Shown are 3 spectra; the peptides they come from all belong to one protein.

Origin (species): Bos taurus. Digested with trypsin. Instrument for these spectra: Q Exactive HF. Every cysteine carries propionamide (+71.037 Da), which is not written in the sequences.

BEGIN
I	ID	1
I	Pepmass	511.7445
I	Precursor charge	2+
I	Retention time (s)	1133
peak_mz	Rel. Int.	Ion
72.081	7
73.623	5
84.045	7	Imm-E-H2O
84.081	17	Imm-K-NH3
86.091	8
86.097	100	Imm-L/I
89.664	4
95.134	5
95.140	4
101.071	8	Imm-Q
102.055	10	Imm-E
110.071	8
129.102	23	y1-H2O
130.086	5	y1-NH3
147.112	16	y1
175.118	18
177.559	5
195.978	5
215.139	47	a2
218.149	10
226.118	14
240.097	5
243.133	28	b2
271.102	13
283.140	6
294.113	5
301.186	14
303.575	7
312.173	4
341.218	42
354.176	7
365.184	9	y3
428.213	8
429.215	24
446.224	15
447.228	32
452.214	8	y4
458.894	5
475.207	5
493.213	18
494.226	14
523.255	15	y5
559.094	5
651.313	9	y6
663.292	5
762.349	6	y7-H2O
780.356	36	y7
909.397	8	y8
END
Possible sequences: {"LEEQASSMK": "almost certain, 99%"}

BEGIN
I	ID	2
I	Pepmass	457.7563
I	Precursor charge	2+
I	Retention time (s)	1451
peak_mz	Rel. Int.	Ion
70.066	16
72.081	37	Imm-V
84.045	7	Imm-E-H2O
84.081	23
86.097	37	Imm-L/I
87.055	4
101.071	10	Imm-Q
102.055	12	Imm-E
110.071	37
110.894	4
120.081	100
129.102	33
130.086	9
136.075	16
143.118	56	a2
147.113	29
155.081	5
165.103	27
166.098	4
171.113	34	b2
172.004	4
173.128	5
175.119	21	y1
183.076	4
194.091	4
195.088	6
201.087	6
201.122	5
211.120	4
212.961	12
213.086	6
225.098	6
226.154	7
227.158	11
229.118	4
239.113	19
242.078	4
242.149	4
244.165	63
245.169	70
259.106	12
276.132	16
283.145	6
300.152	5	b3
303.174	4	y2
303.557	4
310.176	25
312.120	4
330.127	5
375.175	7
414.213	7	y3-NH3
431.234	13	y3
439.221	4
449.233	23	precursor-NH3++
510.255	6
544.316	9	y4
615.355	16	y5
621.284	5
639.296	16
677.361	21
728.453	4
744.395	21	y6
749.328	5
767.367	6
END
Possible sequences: {"AVEALQQR": "almost certain, 99%"}

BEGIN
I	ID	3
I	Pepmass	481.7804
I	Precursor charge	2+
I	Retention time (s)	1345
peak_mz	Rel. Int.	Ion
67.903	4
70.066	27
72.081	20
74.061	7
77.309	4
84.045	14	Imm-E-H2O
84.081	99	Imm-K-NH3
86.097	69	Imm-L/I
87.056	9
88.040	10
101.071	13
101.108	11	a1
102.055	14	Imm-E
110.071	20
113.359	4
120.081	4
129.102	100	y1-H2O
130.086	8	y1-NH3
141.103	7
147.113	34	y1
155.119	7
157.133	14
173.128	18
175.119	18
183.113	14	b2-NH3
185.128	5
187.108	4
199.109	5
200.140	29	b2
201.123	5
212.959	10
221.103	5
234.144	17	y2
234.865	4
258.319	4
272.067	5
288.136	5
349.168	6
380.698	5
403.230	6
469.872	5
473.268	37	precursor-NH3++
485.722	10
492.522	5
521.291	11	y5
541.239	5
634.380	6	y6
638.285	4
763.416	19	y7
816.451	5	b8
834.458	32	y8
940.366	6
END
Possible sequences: {"KAEISSLSK": "almost certain, 99%"}

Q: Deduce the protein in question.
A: Golgin A4 (GOLGA4, A0A3Q1N365).